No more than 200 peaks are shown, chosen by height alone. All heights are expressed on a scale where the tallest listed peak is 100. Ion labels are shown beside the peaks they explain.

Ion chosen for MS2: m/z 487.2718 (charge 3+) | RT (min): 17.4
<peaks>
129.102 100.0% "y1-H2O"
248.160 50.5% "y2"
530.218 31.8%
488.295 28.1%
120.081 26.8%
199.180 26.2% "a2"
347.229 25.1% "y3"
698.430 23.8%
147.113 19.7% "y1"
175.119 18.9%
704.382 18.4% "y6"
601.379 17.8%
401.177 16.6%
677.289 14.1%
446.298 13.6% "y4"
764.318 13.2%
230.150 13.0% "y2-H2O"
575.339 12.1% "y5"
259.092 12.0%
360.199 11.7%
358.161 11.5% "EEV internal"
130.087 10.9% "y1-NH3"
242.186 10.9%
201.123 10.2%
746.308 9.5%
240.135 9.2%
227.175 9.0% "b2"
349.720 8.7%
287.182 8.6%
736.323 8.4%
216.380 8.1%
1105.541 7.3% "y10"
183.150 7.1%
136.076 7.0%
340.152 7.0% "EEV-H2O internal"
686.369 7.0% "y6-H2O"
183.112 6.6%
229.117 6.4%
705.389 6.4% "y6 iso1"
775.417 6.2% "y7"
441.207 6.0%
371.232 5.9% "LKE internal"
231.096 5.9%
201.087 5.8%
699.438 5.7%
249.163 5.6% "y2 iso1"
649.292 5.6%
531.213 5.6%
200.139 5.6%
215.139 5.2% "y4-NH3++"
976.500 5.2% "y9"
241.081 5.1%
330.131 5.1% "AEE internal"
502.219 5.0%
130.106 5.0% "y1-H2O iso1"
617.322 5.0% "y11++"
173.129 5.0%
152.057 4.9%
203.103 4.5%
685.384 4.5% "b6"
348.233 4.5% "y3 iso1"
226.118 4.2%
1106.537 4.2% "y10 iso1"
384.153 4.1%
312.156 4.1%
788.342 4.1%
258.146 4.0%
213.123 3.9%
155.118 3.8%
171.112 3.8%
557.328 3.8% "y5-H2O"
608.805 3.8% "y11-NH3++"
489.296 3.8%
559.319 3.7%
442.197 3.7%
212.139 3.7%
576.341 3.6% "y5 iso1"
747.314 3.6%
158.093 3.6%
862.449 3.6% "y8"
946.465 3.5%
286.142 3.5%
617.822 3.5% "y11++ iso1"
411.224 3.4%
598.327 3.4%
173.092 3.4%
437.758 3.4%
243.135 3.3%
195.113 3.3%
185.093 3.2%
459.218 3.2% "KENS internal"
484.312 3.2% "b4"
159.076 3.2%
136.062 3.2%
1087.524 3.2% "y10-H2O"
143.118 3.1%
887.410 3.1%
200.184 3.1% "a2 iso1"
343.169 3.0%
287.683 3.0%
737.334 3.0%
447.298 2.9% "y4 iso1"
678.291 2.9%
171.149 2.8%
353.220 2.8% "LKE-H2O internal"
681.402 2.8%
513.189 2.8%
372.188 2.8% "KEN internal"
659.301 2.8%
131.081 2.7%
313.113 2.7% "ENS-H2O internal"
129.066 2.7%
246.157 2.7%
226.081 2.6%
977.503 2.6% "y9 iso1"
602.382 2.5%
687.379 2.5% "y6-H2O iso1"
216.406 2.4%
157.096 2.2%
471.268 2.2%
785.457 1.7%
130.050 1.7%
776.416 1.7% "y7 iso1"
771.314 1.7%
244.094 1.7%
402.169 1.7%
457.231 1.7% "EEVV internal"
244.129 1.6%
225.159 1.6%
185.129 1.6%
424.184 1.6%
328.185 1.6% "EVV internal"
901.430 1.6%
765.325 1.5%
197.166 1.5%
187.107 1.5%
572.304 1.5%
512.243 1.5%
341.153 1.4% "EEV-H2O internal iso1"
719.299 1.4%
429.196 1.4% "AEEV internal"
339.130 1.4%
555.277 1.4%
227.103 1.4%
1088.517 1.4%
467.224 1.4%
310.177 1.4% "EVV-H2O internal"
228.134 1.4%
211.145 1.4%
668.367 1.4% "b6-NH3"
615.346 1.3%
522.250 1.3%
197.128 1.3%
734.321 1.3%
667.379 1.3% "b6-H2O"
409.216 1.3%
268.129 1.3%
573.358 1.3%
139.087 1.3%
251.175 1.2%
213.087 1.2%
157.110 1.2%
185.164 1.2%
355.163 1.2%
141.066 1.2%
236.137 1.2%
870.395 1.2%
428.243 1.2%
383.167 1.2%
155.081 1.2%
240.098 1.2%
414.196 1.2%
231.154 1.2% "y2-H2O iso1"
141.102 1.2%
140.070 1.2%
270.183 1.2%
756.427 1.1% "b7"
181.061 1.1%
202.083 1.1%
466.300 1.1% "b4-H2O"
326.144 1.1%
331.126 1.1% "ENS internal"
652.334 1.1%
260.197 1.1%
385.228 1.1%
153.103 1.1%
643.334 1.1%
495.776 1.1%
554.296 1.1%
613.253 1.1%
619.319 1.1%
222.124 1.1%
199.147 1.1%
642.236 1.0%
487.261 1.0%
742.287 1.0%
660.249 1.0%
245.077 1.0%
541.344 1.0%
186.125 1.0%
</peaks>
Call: ILKENSAEEVVTK
Probability: 99%
Mods: none | Chemical formula: C63H110N16O23 | Monoisotopic mass: 1458.7930 Da | Precursor mass error: +0.4 ppm | Backbone bonds with an ion: 11 of 12 | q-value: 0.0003 | Observed mass: 1458.794 Da | Stretches of unproven order: none

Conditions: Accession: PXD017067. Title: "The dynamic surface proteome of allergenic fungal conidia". Sample conditions: organism: Alternaria alternata; material: resting conidia. Digest: trypsin. Which instrument? Q Exactive.